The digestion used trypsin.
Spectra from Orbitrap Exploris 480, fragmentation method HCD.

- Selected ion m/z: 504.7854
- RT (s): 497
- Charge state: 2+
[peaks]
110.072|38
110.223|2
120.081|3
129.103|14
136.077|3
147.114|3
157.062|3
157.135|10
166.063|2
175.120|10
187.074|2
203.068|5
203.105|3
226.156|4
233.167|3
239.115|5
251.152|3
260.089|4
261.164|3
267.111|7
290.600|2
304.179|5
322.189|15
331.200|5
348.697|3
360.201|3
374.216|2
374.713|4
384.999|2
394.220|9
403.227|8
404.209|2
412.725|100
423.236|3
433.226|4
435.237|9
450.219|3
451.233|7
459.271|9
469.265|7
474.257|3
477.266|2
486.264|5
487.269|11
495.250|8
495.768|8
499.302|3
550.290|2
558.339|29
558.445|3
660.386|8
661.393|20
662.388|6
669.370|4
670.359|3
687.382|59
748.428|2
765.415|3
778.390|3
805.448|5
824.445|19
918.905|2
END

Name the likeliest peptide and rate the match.
ALHEVVRGQ, probability 99%

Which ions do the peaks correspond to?
110.072	Imm-H
157.135	a2
187.074	y2-NH3
239.115	int. HE-CO
251.152	int. LH
267.111	int. HE
304.179	b3-H2O
322.189	b3
360.201	y3
404.209	y7-NH3++
412.725	y7++
423.236	b8-NH3++
433.226	b4-H2O
451.233	b4
459.271	y4
469.265	y8++
558.339	y5
669.370	y6-H2O
670.359	y6-NH3
687.382	y6
824.445	y7